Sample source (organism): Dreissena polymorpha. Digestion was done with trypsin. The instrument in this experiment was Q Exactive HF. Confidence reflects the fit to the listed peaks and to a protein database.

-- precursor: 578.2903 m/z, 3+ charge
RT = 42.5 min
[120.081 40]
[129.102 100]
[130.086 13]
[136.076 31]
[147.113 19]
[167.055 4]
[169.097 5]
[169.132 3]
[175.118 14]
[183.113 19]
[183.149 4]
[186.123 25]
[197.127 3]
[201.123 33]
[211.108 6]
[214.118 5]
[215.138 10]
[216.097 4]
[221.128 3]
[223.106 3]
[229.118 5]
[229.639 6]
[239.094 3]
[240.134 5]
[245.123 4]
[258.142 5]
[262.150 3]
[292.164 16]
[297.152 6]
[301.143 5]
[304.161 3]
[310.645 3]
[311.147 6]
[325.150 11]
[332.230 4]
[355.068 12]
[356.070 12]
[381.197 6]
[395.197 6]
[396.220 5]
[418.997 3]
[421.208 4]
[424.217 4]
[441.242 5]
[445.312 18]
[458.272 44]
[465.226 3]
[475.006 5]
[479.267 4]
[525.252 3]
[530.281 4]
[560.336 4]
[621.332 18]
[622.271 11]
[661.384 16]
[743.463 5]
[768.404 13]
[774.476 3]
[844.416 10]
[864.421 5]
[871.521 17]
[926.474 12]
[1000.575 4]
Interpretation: QPRPC(+57.02)PAGTFYPVSR
Chance of being right: 99%
Could also be: none close
Chemical formula: C77H117N23O21S
Calculated mass: 1731.8515 Da
Intensity explained: 33%
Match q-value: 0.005
Taxon: Dreissena polymorpha
Precursor neutral mass: 1731.849 Da
Order not shown by the fragments: Q1-P4, C5-A7, P12-V13
Assignments: Imm-F (120.08) | Imm-Y (136.08) | y1 (175.12) | y4-NH3++ (221.13) | y4++ (229.64) | y2-NH3 (245.12) | y2 (262.15) | b5-H2O++ (311.15) | b7-H2O++ (395.20) | y4-NH3 (441.24) | y4 (458.27) | b4 (479.27) | y5 (621.33) | b5-NH3 (622.27) | y6 (768.40) | b8 (864.42) | y8 (926.47)